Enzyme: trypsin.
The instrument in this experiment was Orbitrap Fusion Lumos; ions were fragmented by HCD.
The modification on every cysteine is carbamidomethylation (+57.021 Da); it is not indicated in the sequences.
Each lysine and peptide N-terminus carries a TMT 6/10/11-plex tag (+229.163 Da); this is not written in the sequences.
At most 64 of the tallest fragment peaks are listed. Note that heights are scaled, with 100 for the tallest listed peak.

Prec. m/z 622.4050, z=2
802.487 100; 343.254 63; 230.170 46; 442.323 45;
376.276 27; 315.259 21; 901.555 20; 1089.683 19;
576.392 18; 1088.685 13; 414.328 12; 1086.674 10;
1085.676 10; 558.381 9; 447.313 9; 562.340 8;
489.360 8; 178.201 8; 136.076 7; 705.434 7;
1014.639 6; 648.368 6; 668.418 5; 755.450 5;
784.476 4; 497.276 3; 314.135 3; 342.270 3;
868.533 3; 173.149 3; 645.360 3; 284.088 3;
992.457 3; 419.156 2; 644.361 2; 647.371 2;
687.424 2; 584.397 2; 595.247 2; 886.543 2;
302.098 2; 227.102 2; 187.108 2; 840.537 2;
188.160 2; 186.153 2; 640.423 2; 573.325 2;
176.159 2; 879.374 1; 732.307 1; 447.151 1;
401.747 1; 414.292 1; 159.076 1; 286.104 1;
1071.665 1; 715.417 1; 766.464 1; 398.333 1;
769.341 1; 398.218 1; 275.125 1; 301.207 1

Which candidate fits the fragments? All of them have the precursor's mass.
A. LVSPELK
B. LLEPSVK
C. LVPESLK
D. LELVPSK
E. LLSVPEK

Candidate C.

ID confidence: 99%
Assignments: {"y5": 802.487, "b1": 343.254, "cleaved tag": 230.170, "b2": 442.323, "y1": 376.276, "a1": 315.259, "y6": 901.555, "y3": 576.392, "a2": 414.328, "y3-H2O": 558.381, "y2": 489.360, "y4": 705.434, "b4": 668.418, "b5": 755.450, "y5-H2O": 784.476, "internal PES": 314.135, "b6": 868.533, "y4-H2O": 687.424, "internal PE": 227.102, "a6": 840.537, "a4": 640.423, "y5^2": 401.747}